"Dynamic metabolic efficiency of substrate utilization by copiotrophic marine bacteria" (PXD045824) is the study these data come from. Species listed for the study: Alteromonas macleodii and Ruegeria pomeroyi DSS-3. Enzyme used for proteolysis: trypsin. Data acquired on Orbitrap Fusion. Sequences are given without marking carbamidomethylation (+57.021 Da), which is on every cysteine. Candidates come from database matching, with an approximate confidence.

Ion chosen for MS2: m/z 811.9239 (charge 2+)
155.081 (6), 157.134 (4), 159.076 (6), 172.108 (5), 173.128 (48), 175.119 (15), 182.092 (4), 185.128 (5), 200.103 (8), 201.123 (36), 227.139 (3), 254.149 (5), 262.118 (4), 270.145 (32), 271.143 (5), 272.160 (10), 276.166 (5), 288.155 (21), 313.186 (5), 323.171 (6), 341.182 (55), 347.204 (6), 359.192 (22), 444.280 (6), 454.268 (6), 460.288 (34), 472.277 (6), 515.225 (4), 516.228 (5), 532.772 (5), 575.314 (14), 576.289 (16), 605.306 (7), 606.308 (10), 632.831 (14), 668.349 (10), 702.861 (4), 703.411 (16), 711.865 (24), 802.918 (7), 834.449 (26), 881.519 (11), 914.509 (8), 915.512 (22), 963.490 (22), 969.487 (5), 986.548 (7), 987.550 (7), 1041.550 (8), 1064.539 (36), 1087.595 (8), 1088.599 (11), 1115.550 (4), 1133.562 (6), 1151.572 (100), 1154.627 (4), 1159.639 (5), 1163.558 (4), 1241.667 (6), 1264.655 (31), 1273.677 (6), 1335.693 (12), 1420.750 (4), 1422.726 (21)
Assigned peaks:
* 175.119 = y(1) +R
* 276.166 = y(2) +T
* 347.204 = y(3) +A
* 460.288 = y(4) +L
* 575.314 = y(5) +D
* 703.411 = y(6) +K
* 834.449 = y(7) +M
* 963.490 = y(8) +E
* 1064.539 = y(9) +T
* 532.772 = y(9)++
* 1151.572 = y(10) +S
* 576.289 = y(10)++
* 1264.655 = y(11) +L
* 632.831 = y(11)++
* 1335.693 = y(12) +A
* 668.349 = y(12)++
* 1422.726 = y(13) +S
* 711.865 = y(13)++
* 201.123 = b(2) +SL
* 288.155 = b(3) +S
* 359.192 = b(4) +A
* 472.277 = b(5) +L
* 1163.558 = b(11)
* 1133.562 = y(10)-H2O
* 702.861 = y(13)-H2O++
* 270.145 = b(3)-H2O
* 341.182 = b(4)-H2O
* 454.268 = b(5)-H2O
* 173.128 = a(2)
* 444.280 = a(5)
* 802.918 = precursor-H2O++
* 157.134 = internal AL-CO
* 159.076 = internal SA
* 185.128 = internal AL
* 254.149 = internal LSA-H2O
* 272.160 = internal LSA
Assignment: SLSALSTEMKDLATR
Certainty: 99%
Theoretical neutral mass: 1621.8345 Da
Error: -0.8 ppm
Matched intensity: 78%
Bond coverage: 13 of 14
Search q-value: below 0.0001
Species: Ruegeria pomeroyi
Neutral mass: 1621.833 Da